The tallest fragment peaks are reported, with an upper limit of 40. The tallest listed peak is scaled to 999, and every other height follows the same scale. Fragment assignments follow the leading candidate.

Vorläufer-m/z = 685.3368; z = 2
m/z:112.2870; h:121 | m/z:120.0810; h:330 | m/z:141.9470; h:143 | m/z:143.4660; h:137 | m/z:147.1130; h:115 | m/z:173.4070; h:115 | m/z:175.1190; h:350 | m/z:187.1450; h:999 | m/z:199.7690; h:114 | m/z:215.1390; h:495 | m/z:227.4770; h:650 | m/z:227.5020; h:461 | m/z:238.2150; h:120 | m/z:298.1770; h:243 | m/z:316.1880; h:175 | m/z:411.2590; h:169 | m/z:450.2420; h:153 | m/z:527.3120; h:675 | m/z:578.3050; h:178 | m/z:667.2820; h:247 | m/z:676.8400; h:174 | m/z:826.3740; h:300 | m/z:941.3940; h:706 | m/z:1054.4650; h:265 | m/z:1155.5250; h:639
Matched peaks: a2 (187.1450), y7 (941.3940), y9 (1155.5250), b2 (215.1390), y1 (175.1190), immonium F (120.0810), y6 (826.3740), y8 (1054.4650), b3-H2O (298.1770), y4 (578.3050), b3 (316.1880), b4-H2O (411.2590), y3 (450.2420)
Leading candidate: TLTIDC(+45.99)VQFQR
P(correct): 0.99
Next best: none in contention
Mass error: +4.4 ppm
Intensity explained: 62%
Cleavages seen: 7 of 10
Protein match: Carnitine O-palmitoyltransferase 2, mitochondrial (CPT2, P23786)
Taxon: Homo sapiens
Observed mass: 1368.659 Da

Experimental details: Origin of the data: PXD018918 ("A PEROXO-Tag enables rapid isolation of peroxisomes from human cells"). The sample material stems from Homo sapiens. Sample details: strain: HEK293T; material: whole-cell lysate; extract: none (whole-cell digest); pool: Control-PEROXO and HA-PEROXO cells combined, high pH fractionated. Enzymatic digestion was performed using trypsin. The experiment used Q Exactive HF-X as its mass spectrometer.